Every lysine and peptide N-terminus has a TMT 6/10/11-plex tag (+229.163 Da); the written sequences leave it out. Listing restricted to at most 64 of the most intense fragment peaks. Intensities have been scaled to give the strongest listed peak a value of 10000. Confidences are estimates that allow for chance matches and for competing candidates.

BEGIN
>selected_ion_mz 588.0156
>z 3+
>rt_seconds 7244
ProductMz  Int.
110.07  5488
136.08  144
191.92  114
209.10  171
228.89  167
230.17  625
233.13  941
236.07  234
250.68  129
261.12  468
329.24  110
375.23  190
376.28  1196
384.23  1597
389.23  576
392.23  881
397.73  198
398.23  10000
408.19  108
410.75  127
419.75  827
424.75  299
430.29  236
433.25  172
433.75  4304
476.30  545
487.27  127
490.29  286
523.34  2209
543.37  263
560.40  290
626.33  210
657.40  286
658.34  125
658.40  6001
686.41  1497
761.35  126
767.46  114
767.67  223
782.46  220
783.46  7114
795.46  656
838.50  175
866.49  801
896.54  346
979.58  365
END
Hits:
1) VTLDHAIPYFK (0.99)
Theoretical neutral mass: 1761.0231 Da | Precursor mass error: +1.1 ppm | Explained intensity: 88% | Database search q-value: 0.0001 | Precursor neutral mass: 1761.025 Da
Ions assigned:
  376.28 y1
  523.34 y2
  686.41 y3
  783.46 y4
  392.23 y4²⁺
  896.54 y5
  329.24 b1
  430.29 b2
  543.37 b3
  658.40 b4
  795.46 b5
  398.23 b5²⁺
  866.49 b6
  433.75 b6²⁺
  979.58 b7
  490.29 b7²⁺
  389.23 b5-H2O²⁺
  424.75 b6-H2O²⁺
  767.46 a5
  838.50 a6
  209.10 internal-HA
  233.13 internal-PY-CO
  261.12 internal-PY
  408.19 internal-PYF
  110.07 immonium H
  136.08 immonium Y
  230.17 whole tag

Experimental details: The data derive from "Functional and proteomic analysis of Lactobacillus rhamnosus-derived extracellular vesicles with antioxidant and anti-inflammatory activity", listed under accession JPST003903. Taxon: Lacticaseibacillus rhamnosus. Sample conditions: strain: BS-Pro-8 (KCTC 15876BP); material: bacterial vesicles (extracellular vesicles and cell-derived vesicles, pooled); method: TMT 6-plex, nano-LC C18, Orbitrap Exploris 480; tmt channels: extracellular vesicles and cell-derived vesicles. The enzyme used for digestion was trypsin. Ion dissociation was performed by HCD.